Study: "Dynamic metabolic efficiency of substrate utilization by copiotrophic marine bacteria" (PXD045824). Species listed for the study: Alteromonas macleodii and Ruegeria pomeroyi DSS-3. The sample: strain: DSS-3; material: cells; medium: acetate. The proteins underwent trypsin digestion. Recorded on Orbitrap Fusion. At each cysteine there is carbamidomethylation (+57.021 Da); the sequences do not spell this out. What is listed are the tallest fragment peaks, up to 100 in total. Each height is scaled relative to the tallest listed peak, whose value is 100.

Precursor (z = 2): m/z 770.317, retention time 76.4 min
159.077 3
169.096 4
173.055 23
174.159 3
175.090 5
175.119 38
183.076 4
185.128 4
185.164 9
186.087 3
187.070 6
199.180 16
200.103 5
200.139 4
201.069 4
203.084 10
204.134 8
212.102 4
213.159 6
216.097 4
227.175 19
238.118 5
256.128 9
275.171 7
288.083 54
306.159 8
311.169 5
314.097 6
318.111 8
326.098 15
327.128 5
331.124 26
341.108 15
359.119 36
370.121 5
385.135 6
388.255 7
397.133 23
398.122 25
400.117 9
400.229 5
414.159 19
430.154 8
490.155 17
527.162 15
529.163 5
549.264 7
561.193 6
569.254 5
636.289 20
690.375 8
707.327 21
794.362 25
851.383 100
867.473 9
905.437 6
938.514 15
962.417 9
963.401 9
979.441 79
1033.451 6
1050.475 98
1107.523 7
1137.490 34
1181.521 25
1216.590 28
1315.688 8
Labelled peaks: {"internal SA": 159.08, "b(2)": 173.06, "internal AM-CO": 175.09, "y(1)": 175.12, "internal QG": 186.09, "internal DA": 187.07, "internal AQ": 200.10, "internal AM": 203.08, "internal GSA": 216.10, "b(3)": 288.08, "y(2)": 306.16, "internal DAM": 318.11, "a(4)": 331.12, "b(4)-H2O": 341.11, "b(4)": 359.12, "b(5)": 490.16, "y(4)": 549.26, "b(6)": 561.19, "y(5)": 636.29, "y(6)": 707.33, "y(7)": 794.36, "y(8)": 851.38, "y(9)-NH3": 962.42, "y(9)": 979.44, "y(10)-NH3": 1033.45, "y(10)": 1050.48, "y(11)": 1181.52}
Proposed sequence: GDDAMAQGSASGWMR (99%)
PTMs: none
Calculated mass: 1538.6242 Da
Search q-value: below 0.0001
Residues the ladder does not order: G1-D2, G12-W13